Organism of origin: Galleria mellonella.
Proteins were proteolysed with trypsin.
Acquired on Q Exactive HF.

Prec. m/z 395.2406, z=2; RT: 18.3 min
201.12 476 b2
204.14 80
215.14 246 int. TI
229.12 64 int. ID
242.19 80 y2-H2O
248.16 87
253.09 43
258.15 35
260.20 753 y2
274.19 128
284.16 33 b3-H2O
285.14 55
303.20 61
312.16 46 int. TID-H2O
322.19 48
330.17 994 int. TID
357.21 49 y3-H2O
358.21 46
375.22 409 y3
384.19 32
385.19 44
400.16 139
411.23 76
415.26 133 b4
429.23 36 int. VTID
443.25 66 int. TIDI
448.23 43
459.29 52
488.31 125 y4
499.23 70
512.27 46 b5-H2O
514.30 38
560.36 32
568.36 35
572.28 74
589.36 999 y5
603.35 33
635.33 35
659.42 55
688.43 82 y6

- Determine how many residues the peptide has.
  7 residues long.

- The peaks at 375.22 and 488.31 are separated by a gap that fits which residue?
  The spacing of 113.09 matches leucine or isoleucine (L/I), whose residue mass is 113.08.

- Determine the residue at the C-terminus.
  Lysine, symbol K.

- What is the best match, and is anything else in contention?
  TVTIDIK
Probability correct: 99%
Other possibilities: none in contention

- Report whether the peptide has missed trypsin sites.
  None present.

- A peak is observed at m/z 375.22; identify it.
  The peak at m/z 375.22 comes from y3, that is, the last 3 residues (DIK), charge 1+.

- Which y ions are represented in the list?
  y2, y3, y4, y5 and y6.